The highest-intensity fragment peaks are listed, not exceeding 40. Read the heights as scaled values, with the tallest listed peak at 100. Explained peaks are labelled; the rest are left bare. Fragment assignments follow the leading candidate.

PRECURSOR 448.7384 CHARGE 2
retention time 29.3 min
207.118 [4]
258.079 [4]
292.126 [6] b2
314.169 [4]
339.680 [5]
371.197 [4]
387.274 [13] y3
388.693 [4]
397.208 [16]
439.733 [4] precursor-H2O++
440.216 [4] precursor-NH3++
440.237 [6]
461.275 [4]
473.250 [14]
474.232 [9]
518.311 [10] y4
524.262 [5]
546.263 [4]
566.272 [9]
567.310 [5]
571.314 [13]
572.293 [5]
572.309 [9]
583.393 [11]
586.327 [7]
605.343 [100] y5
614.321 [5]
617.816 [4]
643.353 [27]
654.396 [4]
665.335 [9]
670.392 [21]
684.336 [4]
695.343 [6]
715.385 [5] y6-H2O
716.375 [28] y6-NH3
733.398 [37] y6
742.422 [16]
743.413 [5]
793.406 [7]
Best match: YQSMIVR
Match confidence: confident
Mods: none
Molecular formula: C39H65N11O11S
Calculated monoisotopic mass: 895.4586 Da
Explained intensity: 45%
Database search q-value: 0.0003

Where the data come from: The specimen is from Phocaeicola dorei CL02T00C15. Conditions of this sample: strain: CL02T00C15; medium: SAB+ broth. Enzyme used for proteolysis: trypsin. What were the spectra measured on? timsTOF Pro.